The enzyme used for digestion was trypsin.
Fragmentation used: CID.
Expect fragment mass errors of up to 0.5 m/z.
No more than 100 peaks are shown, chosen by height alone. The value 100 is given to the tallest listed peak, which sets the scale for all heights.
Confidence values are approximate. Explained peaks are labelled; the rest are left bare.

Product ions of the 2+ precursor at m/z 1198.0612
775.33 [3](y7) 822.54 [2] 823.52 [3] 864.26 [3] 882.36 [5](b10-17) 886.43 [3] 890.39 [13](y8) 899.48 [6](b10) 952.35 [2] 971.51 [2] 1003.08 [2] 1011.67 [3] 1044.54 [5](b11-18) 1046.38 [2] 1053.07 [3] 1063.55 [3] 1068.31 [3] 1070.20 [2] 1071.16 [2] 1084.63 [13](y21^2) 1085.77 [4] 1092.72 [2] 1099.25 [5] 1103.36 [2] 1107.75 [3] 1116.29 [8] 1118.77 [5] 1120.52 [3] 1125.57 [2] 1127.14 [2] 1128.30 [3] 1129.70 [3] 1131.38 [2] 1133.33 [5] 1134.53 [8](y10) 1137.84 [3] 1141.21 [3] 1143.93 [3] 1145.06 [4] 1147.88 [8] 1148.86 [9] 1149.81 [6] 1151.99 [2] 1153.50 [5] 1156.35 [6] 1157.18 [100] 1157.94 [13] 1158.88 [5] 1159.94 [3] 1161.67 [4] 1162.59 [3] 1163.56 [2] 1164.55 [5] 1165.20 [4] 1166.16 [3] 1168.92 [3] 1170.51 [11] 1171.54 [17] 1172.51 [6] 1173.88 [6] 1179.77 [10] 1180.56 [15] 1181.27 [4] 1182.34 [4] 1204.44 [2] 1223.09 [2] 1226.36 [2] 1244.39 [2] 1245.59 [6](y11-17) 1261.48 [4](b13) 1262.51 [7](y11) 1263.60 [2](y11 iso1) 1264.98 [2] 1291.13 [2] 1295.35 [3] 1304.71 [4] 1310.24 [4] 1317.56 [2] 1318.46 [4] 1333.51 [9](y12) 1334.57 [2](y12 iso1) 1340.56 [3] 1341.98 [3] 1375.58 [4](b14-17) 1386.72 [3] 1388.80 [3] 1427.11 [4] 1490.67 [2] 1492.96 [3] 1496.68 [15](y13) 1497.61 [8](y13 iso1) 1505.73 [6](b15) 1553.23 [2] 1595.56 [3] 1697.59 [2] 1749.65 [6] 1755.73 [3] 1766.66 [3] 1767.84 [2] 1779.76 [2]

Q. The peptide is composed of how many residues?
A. 23 residues.

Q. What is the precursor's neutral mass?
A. 2394.108 Da [(m/z − 1.00728) × 2].

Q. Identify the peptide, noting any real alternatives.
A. NLGASGEGNVYAQMIDEAEGLEK, confident, 99%

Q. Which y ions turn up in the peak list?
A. y7, y8, y10, y11, y12, y13 and y21.

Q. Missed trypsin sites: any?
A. It has none.

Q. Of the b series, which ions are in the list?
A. b10, b13 and b15.